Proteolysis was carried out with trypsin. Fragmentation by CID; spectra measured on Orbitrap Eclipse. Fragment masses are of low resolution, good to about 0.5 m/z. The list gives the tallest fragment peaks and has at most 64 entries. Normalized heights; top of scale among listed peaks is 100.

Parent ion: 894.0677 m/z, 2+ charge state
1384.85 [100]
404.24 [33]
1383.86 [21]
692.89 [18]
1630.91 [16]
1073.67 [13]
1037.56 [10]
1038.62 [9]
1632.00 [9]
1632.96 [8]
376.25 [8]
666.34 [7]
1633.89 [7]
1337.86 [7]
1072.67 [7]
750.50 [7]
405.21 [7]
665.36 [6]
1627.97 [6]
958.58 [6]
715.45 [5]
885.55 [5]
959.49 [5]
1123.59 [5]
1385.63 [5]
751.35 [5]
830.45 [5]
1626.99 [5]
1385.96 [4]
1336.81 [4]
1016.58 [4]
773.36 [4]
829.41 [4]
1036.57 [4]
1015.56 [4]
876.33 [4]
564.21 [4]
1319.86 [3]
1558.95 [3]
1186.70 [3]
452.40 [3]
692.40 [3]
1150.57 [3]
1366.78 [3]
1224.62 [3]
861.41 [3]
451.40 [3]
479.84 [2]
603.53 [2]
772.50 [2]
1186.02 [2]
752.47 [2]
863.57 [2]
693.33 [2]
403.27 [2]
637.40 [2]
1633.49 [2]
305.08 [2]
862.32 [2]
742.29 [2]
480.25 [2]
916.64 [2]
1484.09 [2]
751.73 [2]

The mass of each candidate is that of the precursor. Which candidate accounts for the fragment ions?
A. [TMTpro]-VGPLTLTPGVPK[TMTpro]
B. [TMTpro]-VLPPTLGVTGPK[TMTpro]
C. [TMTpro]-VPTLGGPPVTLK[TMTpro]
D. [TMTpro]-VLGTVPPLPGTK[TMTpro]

Which one? C, [TMTpro]-VPTLGGPPVTLK[TMTpro].

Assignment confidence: 99%
Peak identities: 404.24 -> b(1), 1383.86 -> y(11), 692.89 -> y(11)++, 376.25 -> a(1), 1072.67 -> y(8), 405.21 -> b(1) M+1, 665.36 -> y(3), 958.58 -> y(6), 715.45 -> b(4), 1336.81 -> b(11), 829.41 -> b(6), 1015.56 -> y(7), 1366.78 -> y(11)-NH3, 861.41 -> y(5), 451.40 -> y(1), 479.84 -> y(6)++, 772.50 -> b(5)